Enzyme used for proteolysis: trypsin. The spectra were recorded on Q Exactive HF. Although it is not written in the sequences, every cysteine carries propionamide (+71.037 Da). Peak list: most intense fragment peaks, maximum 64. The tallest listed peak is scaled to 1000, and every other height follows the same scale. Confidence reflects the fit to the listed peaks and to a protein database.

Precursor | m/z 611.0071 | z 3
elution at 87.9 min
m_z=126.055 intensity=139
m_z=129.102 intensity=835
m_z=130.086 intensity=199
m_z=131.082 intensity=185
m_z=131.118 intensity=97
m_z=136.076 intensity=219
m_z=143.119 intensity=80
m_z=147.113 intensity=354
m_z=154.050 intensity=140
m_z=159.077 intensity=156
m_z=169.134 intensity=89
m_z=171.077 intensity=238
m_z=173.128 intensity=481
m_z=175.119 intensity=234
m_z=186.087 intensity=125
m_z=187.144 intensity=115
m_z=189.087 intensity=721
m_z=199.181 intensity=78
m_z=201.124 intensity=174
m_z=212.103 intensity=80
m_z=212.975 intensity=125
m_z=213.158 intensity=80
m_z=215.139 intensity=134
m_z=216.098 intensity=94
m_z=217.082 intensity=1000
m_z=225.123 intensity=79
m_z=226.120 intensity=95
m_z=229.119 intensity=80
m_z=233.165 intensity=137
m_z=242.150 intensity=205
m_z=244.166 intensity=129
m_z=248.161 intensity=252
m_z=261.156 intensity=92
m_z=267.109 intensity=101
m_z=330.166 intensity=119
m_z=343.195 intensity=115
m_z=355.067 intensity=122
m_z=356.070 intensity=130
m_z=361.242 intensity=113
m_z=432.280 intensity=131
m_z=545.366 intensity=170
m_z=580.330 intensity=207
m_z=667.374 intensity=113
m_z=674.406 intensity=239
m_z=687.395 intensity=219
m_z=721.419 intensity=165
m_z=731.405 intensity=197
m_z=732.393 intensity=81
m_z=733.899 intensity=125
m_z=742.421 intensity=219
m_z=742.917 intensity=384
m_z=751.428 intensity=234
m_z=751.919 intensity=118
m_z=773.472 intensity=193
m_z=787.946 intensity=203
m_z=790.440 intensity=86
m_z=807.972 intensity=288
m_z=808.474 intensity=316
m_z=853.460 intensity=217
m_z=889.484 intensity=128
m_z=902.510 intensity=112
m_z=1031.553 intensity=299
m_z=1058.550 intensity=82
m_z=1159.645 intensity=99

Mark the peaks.
217.08: b2 | 129.10: y1-H2O | 189.09: a2 | 742.92: y13-NH3++ | 147.11: y1 | 808.47: y14++ isotope | 1031.55: y9 | 807.97: y14++ | 248.16: y2 | 674.41: y6 | 751.43: y13++ | 742.42: y13-H2O++ | 687.40: y12++ | 580.33: y10++ | 242.15: internal-IQ | 130.09: y1-NH3 | 773.47: y7 | 201.12: internal-EV-CO | 545.37: y5 | 215.14: internal-TL | 432.28: y4 | 330.17: b3 | 187.14: internal-TL-CO | 343.20: internal-IQT | 361.24: y3 | 902.51: y8 | 1159.65: y10 | 1058.55: b9 | 229.12: internal-EV

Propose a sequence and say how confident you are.
1. SEIQTLKEEVELALTK, 99%

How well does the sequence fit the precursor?
m/z (calc) = 611.0068; error = +0.5 ppm.

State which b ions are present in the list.
b2, b3 and b9.

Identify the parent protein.
E3 ubiquitin/ISG15 ligase TRIM25 (TRIM25, A6QLA8), residues 287 to 302.